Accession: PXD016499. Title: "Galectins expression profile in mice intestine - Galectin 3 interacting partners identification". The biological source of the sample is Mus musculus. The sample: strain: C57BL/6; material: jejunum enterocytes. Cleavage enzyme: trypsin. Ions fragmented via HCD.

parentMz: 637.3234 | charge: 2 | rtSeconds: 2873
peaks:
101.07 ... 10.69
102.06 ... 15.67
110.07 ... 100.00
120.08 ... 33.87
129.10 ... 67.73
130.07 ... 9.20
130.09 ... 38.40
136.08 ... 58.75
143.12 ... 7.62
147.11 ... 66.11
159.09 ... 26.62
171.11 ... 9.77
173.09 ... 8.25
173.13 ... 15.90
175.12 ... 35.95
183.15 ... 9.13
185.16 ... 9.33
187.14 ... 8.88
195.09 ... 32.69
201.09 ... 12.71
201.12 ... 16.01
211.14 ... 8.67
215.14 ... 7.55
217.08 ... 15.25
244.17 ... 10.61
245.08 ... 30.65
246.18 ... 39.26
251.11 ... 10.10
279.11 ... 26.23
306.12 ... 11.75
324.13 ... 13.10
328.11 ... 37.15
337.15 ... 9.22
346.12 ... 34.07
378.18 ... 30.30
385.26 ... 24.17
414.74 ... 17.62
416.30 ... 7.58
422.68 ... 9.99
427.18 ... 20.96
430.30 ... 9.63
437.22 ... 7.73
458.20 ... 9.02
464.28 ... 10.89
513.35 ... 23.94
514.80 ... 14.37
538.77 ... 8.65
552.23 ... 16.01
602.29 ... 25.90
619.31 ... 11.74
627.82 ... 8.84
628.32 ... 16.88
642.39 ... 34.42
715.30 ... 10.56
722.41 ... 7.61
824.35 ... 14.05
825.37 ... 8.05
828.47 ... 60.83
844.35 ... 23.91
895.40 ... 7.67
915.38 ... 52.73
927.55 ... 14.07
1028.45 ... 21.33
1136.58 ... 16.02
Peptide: HGEIDYEAIVK
Chance of being right: 99%
Mods: none
Mass error: -2.2 ppm
Share of listed intensity explained: 46%
Bond coverage: 10 of 10
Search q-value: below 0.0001
Residues the ladder does not order: none
Fragment ions: E immonium = 102.06; H immonium = 110.07; y1-H2O+ = 129.10; y1-NH3+ = 130.09; Y immonium = 136.08; y1+ = 147.11; int EA-CO = 173.09; b2+ = 195.09; int EA = 201.09; y2+ = 246.18; b3-H2O+ = 306.12; b3+ = 324.13; b7++ = 422.68; y4+ = 430.30; b4+ = 437.22; b8++ = 458.20; b5+ = 552.23; parent-H2O++ = 628.32; b6+ = 715.30; y6+ = 722.41; b7+ = 844.35; b8+ = 915.38; y10+ = 1136.58
Likely interfering peptide: DETVWEKPLR (2+, m/z 636.83): y1+ = 175.12; b2+ = 245.08; b3+ = 346.12; y3+ = 385.26; y4+ = 513.35; y5+ = 642.39; y6+ = 828.47